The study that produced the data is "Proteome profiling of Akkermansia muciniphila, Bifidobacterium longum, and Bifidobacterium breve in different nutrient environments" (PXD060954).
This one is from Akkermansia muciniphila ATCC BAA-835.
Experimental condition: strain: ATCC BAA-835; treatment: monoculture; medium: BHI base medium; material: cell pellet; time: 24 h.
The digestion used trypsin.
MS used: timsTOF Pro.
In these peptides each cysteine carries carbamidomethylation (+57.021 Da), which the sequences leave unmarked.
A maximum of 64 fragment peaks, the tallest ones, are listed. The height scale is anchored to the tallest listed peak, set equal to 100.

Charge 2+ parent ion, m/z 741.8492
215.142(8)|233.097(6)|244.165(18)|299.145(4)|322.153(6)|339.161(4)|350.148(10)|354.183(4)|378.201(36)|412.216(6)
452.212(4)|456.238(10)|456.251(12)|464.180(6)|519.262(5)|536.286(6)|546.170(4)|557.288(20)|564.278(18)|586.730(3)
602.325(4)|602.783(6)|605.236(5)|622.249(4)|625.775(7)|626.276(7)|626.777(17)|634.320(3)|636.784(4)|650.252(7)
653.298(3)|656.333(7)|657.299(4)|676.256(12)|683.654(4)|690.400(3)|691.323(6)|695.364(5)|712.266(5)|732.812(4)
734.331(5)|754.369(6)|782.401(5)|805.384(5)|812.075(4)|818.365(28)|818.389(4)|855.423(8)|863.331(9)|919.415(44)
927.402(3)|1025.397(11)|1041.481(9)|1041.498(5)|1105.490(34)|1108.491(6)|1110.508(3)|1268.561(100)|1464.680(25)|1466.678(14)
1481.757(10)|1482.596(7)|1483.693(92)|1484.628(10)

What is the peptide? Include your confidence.
TIYWTNM(ox)TPDPK, 99%

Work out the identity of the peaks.
215.142 [b2]; 244.165 [y2]; 322.153 [int YW-CO]; 350.148 [int YW]; 378.201 [b3]; 456.251 [y4]; 464.180 [int TNM(ox)T]; 536.286 [a4]; 557.288 [y5]; 564.278 [b4]; 625.775 [y10-H2O++]; 626.276 [y10-NH3++]; 691.323 [y11++]; 754.369 [y7-CH4SO]; 818.365 [y7]; 919.415 [y8]; 1041.498 [y9-CH4SO]; 1105.490 [y9]; 1268.561 [y10]

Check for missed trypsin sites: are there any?
It has none.

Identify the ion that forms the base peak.
The ion at m/z 1268.561 is y10, corresponding to the last 10 residues (YWTNMTPDPK), charge 1+.

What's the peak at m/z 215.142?
Identity of m/z 215.142: b2 - the first 2 residues (TI), charge 1+.